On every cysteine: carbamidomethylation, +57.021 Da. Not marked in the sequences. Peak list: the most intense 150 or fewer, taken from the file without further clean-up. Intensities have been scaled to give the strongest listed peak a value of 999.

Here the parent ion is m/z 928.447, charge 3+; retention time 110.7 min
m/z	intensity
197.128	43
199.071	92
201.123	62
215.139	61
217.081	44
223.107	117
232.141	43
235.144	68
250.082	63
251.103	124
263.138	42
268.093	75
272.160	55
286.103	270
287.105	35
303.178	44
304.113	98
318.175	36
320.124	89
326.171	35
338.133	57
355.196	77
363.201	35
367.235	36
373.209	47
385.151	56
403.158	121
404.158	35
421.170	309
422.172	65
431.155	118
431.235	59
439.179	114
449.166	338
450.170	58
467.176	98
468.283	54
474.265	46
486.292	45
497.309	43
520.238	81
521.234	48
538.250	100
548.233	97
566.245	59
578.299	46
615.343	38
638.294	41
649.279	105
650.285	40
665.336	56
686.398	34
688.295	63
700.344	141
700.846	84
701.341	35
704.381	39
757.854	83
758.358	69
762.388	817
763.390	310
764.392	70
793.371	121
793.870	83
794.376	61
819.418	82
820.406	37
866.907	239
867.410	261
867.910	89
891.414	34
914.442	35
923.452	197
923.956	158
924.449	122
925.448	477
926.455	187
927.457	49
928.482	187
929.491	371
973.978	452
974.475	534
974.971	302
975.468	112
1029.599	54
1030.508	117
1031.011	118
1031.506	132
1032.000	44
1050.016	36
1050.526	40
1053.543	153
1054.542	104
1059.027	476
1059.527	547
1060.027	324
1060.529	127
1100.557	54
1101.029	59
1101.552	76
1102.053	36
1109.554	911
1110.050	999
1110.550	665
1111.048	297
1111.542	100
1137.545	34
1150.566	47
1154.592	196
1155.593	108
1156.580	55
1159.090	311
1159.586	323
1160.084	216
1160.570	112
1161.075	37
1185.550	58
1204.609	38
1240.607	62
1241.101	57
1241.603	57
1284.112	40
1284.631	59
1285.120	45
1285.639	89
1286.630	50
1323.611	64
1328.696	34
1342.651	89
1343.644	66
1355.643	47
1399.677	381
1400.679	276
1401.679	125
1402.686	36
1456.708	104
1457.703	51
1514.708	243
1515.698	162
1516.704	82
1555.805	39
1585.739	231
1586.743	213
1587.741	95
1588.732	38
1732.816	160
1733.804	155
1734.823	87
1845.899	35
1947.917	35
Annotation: 197.128 = internal IT-H2O | 199.071 = b2-H2O | 201.123 = internal VT | 215.139 = internal IT | 217.081 = b2 | 223.107 = internal SY-CO | 232.141 = y2 | 235.144 = internal YV-CO | 251.103 = internal SY | 263.138 = internal YV | 272.160 = internal TGI | 286.103 = b3-H2O | 287.105 = b3-H2O iso1 | 303.178 = y3 | 304.113 = b3 | 320.124 = internal SSY-H2O | 338.133 = internal SSY | 373.209 = internal TGIT | 431.235 = y4 | 439.179 = a4 | 449.166 = b4-H2O | 450.170 = b4-H2O iso1 | 467.176 = b4 | 538.250 = a5 | 548.233 = b5-H2O | 566.245 = b5 | 578.299 = y5 | 649.279 = b6-H2O | 650.285 = b6-H2O iso1 | 665.336 = y6 | 700.344 = y13++ | 700.846 = y13++ iso1 | 757.854 = y14++ | 758.358 = y14++ iso1 | 762.388 = y7 | 763.390 = y7 iso1 | 764.392 = y7 iso2 | 793.371 = y15++ | 793.870 = y15++ iso1 | 794.376 = y15++ iso2 | 866.907 = y16++ | 867.410 = y16++ iso1 | 867.910 = y16++ iso2 | 914.442 = y17-H2O++ | 923.452 = y17++ | 923.956 = y17++ iso1 | 925.448 = y8 | 926.455 = y8 iso1 | 927.457 = y8 iso2 | 973.978 = y18++ | 974.475 = y18++ iso1 | 974.971 = y18++ iso2 | 975.468 = y18++ iso3 | 1030.508 = y19++ | 1031.011 = y19++ iso1 | 1031.506 = y19++ iso2 | 1032.000 = y19++ iso3 | 1050.016 = y20-H2O++ | 1050.526 = y20-H2O++ iso1 | 1053.543 = y9 | 1054.542 = y9 iso1 | 1059.027 = y20++ | 1059.527 = y20++ iso1 | 1060.027 = y20++ iso2 | 1060.529 = y20++ iso3 | 1100.557 = y21-H2O++ | 1101.029 = y21-NH3++ | 1109.554 = y21++ | 1110.050 = y21++ iso1 | 1110.550 = y21++ iso2 | 1111.048 = y21++ iso3 | 1137.545 = y10-NH3 | 1150.566 = y22-NH3++ | 1154.592 = y10 | 1155.593 = y10 iso1 | 1159.090 = y22++ | 1159.586 = y22++ iso1 | 1160.084 = y22++ iso2 | 1240.607 = y23++ | 1241.101 = y23++ iso1 | 1241.603 = y23++ iso2 | 1284.112 = y24++ | 1285.639 = y11 | 1342.651 = y12 | 1343.644 = y12 iso1 | 1399.677 = y13 | 1400.679 = y13 iso1 | 1401.679 = y13 iso2 | 1402.686 = y13 iso3 | 1514.708 = y14 | 1585.739 = y15 | 1586.743 = y15 iso1 | 1587.741 = y15 iso2 | 1588.732 = y15 iso3 | 1732.816 = y16 | 1845.899 = y17
Best candidate: ESSYVTGITLFADGGMTKYPSFQAGR [very high, 99%]
Modifications: none | Backbone bonds with an ion: 23 of 25 | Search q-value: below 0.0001 | Neutral mass: 2782.319 Da | Residues whose order the peaks leave open: E1-S2, G25-R26

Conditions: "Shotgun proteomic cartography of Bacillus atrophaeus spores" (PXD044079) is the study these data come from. Species of origin: Bacillus atrophaeus ATCC 9372. Recorded for this sample: strain: ATCC 9372; material: spores; extract: SDS-PAGE single band, trypsin digest. Digestion was done with trypsin. The instrument was Q Exactive HF.